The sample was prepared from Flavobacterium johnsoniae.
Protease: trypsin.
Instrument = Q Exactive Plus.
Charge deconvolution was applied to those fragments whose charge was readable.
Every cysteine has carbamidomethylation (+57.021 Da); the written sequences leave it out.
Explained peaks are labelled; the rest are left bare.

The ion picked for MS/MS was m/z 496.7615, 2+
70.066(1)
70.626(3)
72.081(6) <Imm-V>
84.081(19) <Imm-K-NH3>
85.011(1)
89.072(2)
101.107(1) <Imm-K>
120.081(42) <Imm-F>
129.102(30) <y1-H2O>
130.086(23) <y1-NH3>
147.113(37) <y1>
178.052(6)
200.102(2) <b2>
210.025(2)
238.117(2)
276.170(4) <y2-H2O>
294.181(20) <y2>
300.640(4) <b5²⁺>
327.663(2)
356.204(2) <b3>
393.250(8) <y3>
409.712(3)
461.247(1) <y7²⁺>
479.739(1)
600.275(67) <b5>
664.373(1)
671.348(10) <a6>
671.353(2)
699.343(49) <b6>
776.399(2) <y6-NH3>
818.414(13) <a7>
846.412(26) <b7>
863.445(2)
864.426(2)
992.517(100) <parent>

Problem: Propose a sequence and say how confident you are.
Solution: AQREDVFK [almost certain, 99%]

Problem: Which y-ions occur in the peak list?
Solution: y1, y2, y3 and y7.

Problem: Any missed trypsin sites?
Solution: The chain stayed uncut after R3, which makes 1.

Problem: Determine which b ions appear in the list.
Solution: b2, b3, b5, b6 and b7.

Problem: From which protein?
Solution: Tetratricopeptide repeat-containing protein (SAMN05444388_105333, A0A1M5PDG3), residues 372 to 379.